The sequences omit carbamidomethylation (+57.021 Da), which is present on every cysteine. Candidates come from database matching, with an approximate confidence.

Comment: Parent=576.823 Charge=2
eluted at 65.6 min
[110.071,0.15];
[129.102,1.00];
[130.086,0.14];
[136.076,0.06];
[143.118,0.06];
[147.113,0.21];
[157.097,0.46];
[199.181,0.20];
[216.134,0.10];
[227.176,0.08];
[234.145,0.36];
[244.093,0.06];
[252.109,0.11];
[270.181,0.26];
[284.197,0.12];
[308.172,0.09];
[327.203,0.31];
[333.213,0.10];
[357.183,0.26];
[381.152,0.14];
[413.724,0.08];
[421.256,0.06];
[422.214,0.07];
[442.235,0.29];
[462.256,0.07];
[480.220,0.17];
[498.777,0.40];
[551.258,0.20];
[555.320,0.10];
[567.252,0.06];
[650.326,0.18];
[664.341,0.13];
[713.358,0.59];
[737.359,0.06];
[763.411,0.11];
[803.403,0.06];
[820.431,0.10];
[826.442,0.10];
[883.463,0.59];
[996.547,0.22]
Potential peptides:
  (carb)-ILGIHNEVSK: 0.99
PTMs: carbamylation on the N-terminus | Elemental formula: C50H85N15O16 | Calculated monoisotopic mass: 1151.6299 Da | Explained intensity: 84% | Backbone bonds with an ion: 8 of 9 | Source protein: Alpha-actinin-1 (ACTN1, P12814) | Location: 568-577 | Measured neutral mass: 1151.631 Da | Order not fixed by the main ion series: H5-N6
Annotation:
y(1)	147.113
y(2)	234.145
y(3)	333.213
y(4)	462.256
y(6)	713.358
y(6) 2+	357.183
y(7)	826.442
y(7) 2+	413.724
y(8)	883.463
y(8) 2+	442.235
y(9)	996.547
y(9) 2+	498.777
b(1)	157.097
b(2)	270.181
b(3)	327.203
b(7)	820.431
y(1)-NH3	130.086
y(2)-H2O	216.134
b(7)-NH3	803.403
a(1)	129.102
int. NE	244.093
int. HN	252.109
int. LGI	284.197
int. GIH	308.172
int. HNE	381.152
int. LGIH	421.256
int. GIHN	422.214
int. HNEV	480.220
immonium H	110.071

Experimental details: Species: Homo sapiens. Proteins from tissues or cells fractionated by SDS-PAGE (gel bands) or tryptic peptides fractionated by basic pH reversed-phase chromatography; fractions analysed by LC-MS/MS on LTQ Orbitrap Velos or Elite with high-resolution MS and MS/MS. Recorded for this sample: clinical group: histologically normal; time: fetal; material: placenta; extract: basic reversed-phase peptide fractionation; method: basic reversed-phase fractionation, LTQ Orbitrap Elite; fraction: 22. Fragmentation by HCD.